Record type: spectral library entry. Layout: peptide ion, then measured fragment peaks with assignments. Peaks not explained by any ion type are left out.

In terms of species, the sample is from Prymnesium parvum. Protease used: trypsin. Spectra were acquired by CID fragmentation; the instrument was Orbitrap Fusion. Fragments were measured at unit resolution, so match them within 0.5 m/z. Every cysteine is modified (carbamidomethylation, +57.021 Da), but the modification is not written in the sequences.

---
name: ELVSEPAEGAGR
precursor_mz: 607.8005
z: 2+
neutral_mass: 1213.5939
mzs: [215.18, 243.14, 324.18, 360.24, 486.71, 489.22, 540.30, 543.27, 558.26, 598.79, 657.34, 873.44, 972.57]
intensities: [8, 7, 11, 15, 7, 7, 19, 16, 24, 37, 100, 30, 11]
ann: ["a2 or y2-NH3", "b2", "b3-H2O", "y4", "y10(2+)", "y5", "b5-H2O", "y6-NH3 or y11(2+)", "b5", "parent-H2O(2+)", "y7", "y9", "y10"]
Assignment confidence: 99%

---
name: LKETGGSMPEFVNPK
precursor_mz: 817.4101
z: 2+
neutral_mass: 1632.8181
mzs: [358.19, 371.15, 673.35, 760.87, 786.46, 804.21, 808.49, 830.58, 831.46, 961.55, 1162.59, 1263.52, 1264.68, 1276.61, 1390.57, 1391.74, 1392.59, 1393.74]
intensities: [24, 43, 35, 40, 26, 69, 51, 100, 44, 41, 28, 50, 29, 38, 71, 32, 60, 41]
ann: ["y3", "b3", "b7", "y14(2+)", "b8-H2O", "b8", "parent-H2O(2+)", "y7", "y7 M+1", "y8", "y11", "y12", "y12 M+1", "b12", "b13", "b13 M+1", "y13", "y13 M+1"]
Assignment confidence: 99%

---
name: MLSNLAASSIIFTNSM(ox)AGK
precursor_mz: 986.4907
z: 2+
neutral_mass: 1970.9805
mzs: [509.14, 559.19, 623.40, 684.27, 701.32, 724.41, 771.38, 788.40, 857.53, 871.42, 872.34, 875.47, 970.44, 977.35, 1083.54, 1097.54, 1101.64, 1184.51, 1248.68, 1271.76, 1342.66, 1343.57, 1349.75, 1413.69, 1414.74, 1550.92]
intensities: [13, 14, 14, 16, 10, 52, 10, 11, 19, 100, 30, 12, 15, 21, 10, 15, 32, 11, 13, 32, 62, 9, 12, 20, 19, 10]
ann: ["y5", "b5", "y6", "b7-NH3", "b7", "y7", "b8-NH3", "b8", "b9-H2O", "y8", "y8 M+1", "b9", "b10-H2O", "parent-H2O(2+)", "b11-H2O", "y10", "b11", "y11", "b12", "y12", "y13", "y13 M+1", "b13", "y14", "y14 M+1", "b15"]
Assignment confidence: 99%

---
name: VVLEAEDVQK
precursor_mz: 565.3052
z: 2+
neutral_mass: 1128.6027
mzs: [171.14, 199.16, 312.21, 441.29, 472.16, 512.28, 618.41, 641.34, 689.38, 818.40, 931.60]
intensities: [45, 100, 33, 43, 33, 46, 43, 59, 76, 36, 88]
ann: ["a2", "b2", "b3", "b4", "y4-NH3", "b5", "y5", "b6", "y6", "y7", "y8"]
Assignment confidence: 99%

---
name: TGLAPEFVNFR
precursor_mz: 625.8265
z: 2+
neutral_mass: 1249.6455
mzs: [272.12, 315.23, 343.21, 436.26, 454.76, 490.30, 535.37, 546.75, 569.30, 616.79, 908.48, 909.50, 979.62]
intensities: [23, 9, 40, 6, 11, 10, 4, 5, 4, 11, 100, 45, 10]
ann: ["b3", "a4", "b4", "y3", "y7(2+)", "y8(2+)", "y4", "y9(2+)", "b6", "parent-H2O(2+)", "y7", "y7 M+1", "y8"]
Assignment confidence: 99%